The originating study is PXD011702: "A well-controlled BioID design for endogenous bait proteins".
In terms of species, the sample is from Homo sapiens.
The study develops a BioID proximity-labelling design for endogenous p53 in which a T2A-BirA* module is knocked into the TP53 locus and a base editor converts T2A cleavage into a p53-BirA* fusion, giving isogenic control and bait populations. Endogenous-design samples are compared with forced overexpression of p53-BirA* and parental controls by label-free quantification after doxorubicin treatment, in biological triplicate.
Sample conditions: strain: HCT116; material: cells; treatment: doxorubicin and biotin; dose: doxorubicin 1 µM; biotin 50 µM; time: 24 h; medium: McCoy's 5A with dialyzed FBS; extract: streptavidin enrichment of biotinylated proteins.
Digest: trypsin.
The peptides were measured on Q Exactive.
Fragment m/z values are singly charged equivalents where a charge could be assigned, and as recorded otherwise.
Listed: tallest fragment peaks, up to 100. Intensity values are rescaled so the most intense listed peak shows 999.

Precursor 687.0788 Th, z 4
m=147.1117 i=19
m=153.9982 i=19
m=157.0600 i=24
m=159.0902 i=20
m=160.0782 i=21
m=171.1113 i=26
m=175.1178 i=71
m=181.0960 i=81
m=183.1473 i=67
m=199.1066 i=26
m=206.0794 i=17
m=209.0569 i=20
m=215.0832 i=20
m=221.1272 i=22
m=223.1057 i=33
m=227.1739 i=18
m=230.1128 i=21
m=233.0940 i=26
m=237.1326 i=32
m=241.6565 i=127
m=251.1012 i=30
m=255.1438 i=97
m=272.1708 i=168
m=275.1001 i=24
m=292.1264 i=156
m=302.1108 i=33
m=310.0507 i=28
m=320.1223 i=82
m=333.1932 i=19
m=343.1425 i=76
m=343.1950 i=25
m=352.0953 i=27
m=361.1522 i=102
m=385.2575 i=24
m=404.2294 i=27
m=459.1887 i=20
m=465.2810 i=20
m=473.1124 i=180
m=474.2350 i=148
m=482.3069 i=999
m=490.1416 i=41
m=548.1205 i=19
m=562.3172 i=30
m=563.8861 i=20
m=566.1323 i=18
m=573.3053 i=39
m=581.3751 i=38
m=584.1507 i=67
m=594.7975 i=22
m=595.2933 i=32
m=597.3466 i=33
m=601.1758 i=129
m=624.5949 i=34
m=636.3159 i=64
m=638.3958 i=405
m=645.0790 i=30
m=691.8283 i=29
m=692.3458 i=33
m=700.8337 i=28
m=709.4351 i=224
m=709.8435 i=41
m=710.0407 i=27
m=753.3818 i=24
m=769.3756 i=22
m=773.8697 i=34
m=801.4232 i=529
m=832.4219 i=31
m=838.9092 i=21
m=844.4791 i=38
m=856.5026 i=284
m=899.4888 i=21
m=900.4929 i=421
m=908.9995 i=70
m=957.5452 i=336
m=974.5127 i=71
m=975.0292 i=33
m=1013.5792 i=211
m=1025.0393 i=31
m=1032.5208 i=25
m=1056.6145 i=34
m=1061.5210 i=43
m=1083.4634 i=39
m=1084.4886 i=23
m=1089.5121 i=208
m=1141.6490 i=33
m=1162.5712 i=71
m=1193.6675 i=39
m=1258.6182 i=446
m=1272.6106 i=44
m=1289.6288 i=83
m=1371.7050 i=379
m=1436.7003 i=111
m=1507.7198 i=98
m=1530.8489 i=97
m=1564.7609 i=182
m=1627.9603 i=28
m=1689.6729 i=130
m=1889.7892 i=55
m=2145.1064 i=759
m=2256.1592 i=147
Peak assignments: 175.1178 is y_1 +R; 272.1708 is y_2 +P; 385.2575 is y_3 +I; 482.3069 is y_4 +P; 241.6565 is y_4^2; 581.3751 is y_5 +V; 638.3958 is y_6 +G; 709.4351 is y_7 +A; 856.5026 is y_8 +F; 957.5452 is y_9 +T; 1056.6145 is y_10 +V; 1193.6675 is y_11 +H; 597.3466 is y_11^2; 1530.8489 is y_14 +HTV; 2145.1064 is y_20; 310.0507 is b_2 +C[Cysteinyl]S; 473.1124 is b_3 +Y; 601.1758 is b_4 +Q; 1689.6729 is b_14; 1889.7892 is b_16 +VT; 255.1438 is y_2-NH3; 465.2810 is y_4-NH3; 899.4888 is y_17-H2O^2; 2256.1592 is y_21-NH3; 584.1507 is b_4-NH3; 171.1113 is int(PT-CO); 181.0960 is int(PT-H2O); 199.1066 is int(PT); 215.0832 is int(TM-H2O); 223.1057 is int(SY-CO); 233.0940 is int(TM); 237.1326 is int(VH); 251.1012 is int(SY); 292.1264 is int(YQ); 459.1887 is int(PTME)
Likeliest peptide: C[Cysteinyl]SYQPTMEGVHTVHVTFAGVPIPR - 0.85
Precursor error: -0.4 ppm
Share of listed intensity explained: 51%
Bonds covered: 15 of 23
Organism: Homo sapiens
Observed mass: 2744.286 Da